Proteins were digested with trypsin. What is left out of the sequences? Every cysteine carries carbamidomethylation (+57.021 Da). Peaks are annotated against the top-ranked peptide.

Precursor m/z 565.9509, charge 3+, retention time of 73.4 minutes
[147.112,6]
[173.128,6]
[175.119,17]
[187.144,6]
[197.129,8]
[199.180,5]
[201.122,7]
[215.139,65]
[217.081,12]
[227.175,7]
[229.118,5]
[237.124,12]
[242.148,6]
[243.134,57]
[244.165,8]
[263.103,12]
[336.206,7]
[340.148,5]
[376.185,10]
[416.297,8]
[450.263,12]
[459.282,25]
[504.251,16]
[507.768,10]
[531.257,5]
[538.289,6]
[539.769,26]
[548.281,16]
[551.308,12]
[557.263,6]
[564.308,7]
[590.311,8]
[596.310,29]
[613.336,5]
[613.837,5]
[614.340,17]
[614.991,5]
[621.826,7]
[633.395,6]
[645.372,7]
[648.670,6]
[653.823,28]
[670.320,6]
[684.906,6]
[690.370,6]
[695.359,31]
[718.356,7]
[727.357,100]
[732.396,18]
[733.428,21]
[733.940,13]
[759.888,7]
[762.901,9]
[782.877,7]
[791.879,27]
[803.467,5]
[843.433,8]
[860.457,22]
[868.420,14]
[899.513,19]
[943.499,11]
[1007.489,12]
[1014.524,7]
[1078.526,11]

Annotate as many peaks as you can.
m/z 175.12: y1
m/z 416.30: y3
m/z 645.37: y5
m/z 732.40: y6
m/z 860.46: y7
m/z 1007.49: y8
m/z 504.25: y8++
m/z 1078.53: y9
m/z 539.77: y9++
m/z 596.31: y10++
m/z 653.82: y11++
m/z 727.36: y12++
m/z 791.88: y13++
m/z 243.13: b2
m/z 843.43: y7-NH3
m/z 943.50: y8-CH4SO
m/z 1014.52: y9-CH4SO
m/z 507.77: y9-CH4SO++
m/z 531.26: y9-NH3++
m/z 564.31: y10-CH4SO++
m/z 621.83: y11-CH4SO++
m/z 695.36: y12-CH4SO++
m/z 718.36: y12-H2O++
m/z 782.88: y13-H2O++
m/z 215.14: a2
m/z 201.12: internal DL-CO
m/z 229.12: internal DL
m/z 263.10: internal FD
m/z 376.19: internal FDL

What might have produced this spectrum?
LEFDLAM[Oxidation]QSNDLKR
Match probability: 99%

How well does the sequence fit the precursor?
Theoretical m/z = 565.9505, thus error = +0.6 ppm.

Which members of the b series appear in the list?
b2.

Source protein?
Transducin/WD40 repeat-like superfamily protein (TWD40-2, F4KIH8), residues 951 to 964 (other genes whose proteins hold it: 6).